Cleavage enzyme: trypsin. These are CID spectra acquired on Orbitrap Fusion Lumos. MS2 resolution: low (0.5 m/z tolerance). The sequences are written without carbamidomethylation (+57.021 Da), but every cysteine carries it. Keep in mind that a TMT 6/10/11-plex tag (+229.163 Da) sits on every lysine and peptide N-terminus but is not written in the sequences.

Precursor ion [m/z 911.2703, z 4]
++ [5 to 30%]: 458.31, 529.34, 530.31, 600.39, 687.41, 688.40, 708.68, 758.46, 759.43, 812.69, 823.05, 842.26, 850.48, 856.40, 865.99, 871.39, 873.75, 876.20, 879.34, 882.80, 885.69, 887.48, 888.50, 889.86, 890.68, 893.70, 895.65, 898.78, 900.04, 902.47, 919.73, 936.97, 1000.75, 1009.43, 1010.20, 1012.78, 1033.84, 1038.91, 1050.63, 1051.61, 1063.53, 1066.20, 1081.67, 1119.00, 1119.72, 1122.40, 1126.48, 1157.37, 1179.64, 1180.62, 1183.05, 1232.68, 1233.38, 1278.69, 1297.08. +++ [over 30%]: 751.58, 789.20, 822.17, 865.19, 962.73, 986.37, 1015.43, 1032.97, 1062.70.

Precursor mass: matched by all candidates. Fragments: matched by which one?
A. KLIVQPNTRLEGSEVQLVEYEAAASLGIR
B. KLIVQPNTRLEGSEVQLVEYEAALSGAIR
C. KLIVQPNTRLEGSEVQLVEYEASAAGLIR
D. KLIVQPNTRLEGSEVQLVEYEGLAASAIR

Choose C, KLIVQPNTRLEGSEVQLVEYEASAAGLIR. For the b and y ions, the match counts are 23 for A, 20 for B, 25 for C and 18 for D.

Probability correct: 99%
Annotated peaks:
458.31 y4
529.34 y5
530.31 y5 M+1
600.39 y6
687.41 y7
688.40 y7 M+1
708.68 b15³⁺
751.58 y14-H2O²⁺ or b16³⁺
758.46 y8
759.43 y8 M+1
789.20 b17³⁺
822.17 b18³⁺
865.19 b19³⁺
876.20 b11²⁺
887.48 y9
888.50 y9 M+1
895.65 b4-NH3
1012.78 b14²⁺
1050.63 y10
1051.61 y10 M+1
1119.72 b6-H2O
1126.48 b16²⁺
1179.64 y11
1180.62 y11 M+1
1183.05 b17²⁺
1278.69 y12
1297.08 b19²⁺